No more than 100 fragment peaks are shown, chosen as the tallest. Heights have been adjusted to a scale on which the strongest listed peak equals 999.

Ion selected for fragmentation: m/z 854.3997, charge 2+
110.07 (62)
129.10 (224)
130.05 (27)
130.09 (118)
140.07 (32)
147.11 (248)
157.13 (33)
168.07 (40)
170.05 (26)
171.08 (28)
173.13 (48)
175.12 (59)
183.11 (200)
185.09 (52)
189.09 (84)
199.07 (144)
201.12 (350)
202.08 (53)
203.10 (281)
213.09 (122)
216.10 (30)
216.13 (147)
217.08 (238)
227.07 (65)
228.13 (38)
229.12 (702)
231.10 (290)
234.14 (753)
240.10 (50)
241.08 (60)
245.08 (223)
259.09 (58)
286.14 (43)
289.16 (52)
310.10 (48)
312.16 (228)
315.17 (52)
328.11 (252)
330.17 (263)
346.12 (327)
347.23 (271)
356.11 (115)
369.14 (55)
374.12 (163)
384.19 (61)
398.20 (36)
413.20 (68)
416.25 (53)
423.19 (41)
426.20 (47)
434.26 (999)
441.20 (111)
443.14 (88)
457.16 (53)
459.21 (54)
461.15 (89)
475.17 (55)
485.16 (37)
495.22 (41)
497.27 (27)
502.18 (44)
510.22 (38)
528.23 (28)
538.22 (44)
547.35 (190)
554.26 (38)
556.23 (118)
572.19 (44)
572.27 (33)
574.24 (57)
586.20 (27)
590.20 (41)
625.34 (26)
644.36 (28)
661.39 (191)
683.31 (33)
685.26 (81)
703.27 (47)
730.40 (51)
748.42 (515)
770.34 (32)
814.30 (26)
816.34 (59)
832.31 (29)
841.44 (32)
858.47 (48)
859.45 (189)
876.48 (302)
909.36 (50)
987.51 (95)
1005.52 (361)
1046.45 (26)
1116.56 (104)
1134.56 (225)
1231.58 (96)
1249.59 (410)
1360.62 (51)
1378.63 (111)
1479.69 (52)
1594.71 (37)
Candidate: LDTEDEEQSNISLSK, high
Monoisotopic mass: 1706.7847 Da
Precursor mass error: +0.1 ppm
Neutral mass: 1706.785 Da
Order not fixed by the main ion series: none
Peak identities: 129.10 -> y(1)-H2O, 130.09 -> y(1)-NH3, 147.11 -> y(1), 189.09 -> DT-CO internal, 199.07 -> DT-H2O internal, 201.12 -> a(2), 202.08 -> SN internal, 203.10 -> TE-CO internal, 213.09 -> TE-H2O internal, 216.10 -> QS internal, 216.13 -> y(2)-H2O, 217.08 -> DT internal, 227.07 -> ED-H2O internal, 228.13 -> NI internal, 229.12 -> b(2), 231.10 -> TE internal, 234.14 -> y(2), 241.08 -> EE-H2O internal, 245.08 -> ED internal, 259.09 -> EE internal, 312.16 -> b(3)-H2O, 315.17 -> SNI internal, 328.11 -> DTE-H2O internal, 330.17 -> b(3), 346.12 -> DTE internal, 347.23 -> y(3), 356.11 -> EDE-H2O internal, 374.12 -> EDE internal, 416.25 -> y(4)-H2O, 434.26 -> y(4), 441.20 -> b(4)-H2O, 459.21 -> b(4), 461.15 -> DTED internal, 475.17 -> TEDE internal, 502.18 -> DEEQ internal, 547.35 -> y(5), 556.23 -> b(5)-H2O, 574.24 -> b(5), 644.36 -> y(6)-NH3, 661.39 -> y(6), 730.40 -> y(7)-H2O, 748.42 -> y(7), 814.30 -> b(7)-H2O, 832.31 -> b(7), 858.47 -> y(8)-H2O, 859.45 -> y(8)-NH3, 876.48 -> y(8), 987.51 -> y(9)-H2O, 1005.52 -> y(9), 1116.56 -> y(10)-H2O, 1134.56 -> y(10), 1231.58 -> y(11)-H2O, 1249.59 -> y(11), 1360.62 -> y(12)-H2O, 1378.63 -> y(12), 1479.69 -> y(13), 1594.71 -> y(14)

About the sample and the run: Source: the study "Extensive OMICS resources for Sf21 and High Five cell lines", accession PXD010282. Species in the dataset: Spodoptera frugiperda and Trichoplusia ni. Experimental condition: strain: Sf21; material: cells; extract: tryptic peptides, high pH reversed-phase prefractionated; method: MaxQuant Andromeda peak list, HCD FTMS. Proteins were proteolysed with trypsin. The peak lists were processed by MaxQuant, which moves fragments of known charge to their 1+ m/z.